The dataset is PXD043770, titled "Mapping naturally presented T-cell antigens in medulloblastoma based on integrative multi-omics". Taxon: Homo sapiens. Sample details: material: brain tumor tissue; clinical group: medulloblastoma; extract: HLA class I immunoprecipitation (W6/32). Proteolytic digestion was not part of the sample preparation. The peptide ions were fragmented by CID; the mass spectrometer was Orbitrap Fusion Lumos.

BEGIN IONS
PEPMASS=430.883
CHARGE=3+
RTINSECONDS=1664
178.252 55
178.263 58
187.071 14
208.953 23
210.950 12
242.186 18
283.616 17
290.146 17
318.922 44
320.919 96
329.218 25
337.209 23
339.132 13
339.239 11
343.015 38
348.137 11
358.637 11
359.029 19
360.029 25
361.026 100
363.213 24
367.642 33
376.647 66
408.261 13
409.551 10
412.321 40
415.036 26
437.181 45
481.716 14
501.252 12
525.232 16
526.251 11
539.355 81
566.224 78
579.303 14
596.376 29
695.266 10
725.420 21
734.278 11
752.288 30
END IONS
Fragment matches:
  290.15 y2
  437.18 y3
  566.22 y4
  283.62 y4++
  695.27 y5
  348.14 y5++
  752.29 y6
  376.65 y6++
  481.72 y8++
  525.23 y9++
  242.19 b2
  329.22 b3
  539.36 b5
  596.38 b6
  725.42 b7
  363.21 b7++
  501.25 b9++
  579.30 b10++
  339.13 y5-H2O++
  734.28 y6-H2O
  367.64 y6-H2O++
  408.26 b4-H2O
  409.55 p-CH4SO+++
  187.07 internal-GE
  526.25 internal-PLGEE
Likeliest peptide: KLSPLGEEM[Oxidation]RD [0.99]
Modifications: oxidation on M9 | Molecular formula: C53H91N15O20S | Cleavages seen: 8 of 10 | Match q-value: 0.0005 | Protein match: Apolipoprotein A-I (APOA1, P02647) | Position in protein: 164-174 | Precursor neutral mass: 1289.627 Da